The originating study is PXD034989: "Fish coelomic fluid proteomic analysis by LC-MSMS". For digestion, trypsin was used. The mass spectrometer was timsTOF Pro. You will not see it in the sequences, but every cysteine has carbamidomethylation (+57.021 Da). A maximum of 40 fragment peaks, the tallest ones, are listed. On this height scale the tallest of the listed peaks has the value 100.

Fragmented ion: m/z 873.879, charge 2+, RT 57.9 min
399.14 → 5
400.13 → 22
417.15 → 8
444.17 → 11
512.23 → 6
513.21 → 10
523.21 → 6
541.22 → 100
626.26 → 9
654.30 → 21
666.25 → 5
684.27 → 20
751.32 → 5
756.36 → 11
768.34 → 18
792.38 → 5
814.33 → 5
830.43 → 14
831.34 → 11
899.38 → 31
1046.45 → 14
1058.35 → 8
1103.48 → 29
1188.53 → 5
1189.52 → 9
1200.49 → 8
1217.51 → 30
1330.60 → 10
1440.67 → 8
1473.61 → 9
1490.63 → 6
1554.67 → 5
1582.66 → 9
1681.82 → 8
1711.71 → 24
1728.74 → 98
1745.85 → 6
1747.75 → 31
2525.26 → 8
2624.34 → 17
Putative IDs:
1. QQCINGFMNLPHCQ: very high, 99%
Modified residues: only the fixed ones; Chemical formula: C72H111N23O22S3; Share of listed intensity explained: 61%; Bond coverage: 10 of 13; From protein: Sushi domain-containing protein (LOC115158775, A0A674A7T7); Observed mass: 1745.743 Da; Residues the ladder does not order: H12-Q14
Peak assignments:
399.14 → 5 = b_3-H2O
400.13 → 22 = b_3-NH3
417.15 → 8 = b_3
444.17 → 11 = y_3
512.23 → 6 = b_4-H2O
513.21 → 10 = b_4-NH3
523.21 → 6 = y_4-H2O
541.22 → 100 = y_4
626.26 → 9 = ?
654.30 → 21 = y_5
666.25 → 5 = ?
684.27 → 20 = b_6-NH3
751.32 → 5 = y_6-NH3
756.36 → 11 = ?
768.34 → 18 = y_6
792.38 → 5 = ?
814.33 → 5 = ?
830.43 → 14 = ?
831.34 → 11 = b_7-NH3
899.38 → 31 = y_7
1046.45 → 14 = y_8
1058.35 → 8 = ?
1103.48 → 29 = y_9
1188.53 → 5 = b_10-H2O
1189.52 → 9 = b_10-NH3
1200.49 → 8 = y_10-NH3
1217.51 → 30 = y_10
1330.60 → 10 = y_11
1440.67 → 8 = ?
1473.61 → 9 = y_12-NH3
1490.63 → 6 = y_12
1554.67 → 5 = ?
1582.66 → 9 = b_13-H2O
1681.82 → 8 = ?
1711.71 → 24 = ?
1728.74 → 98 = ?
1745.85 → 6 = ?
1747.75 → 31 = ?
2525.26 → 8 = ?
2624.34 → 17 = ?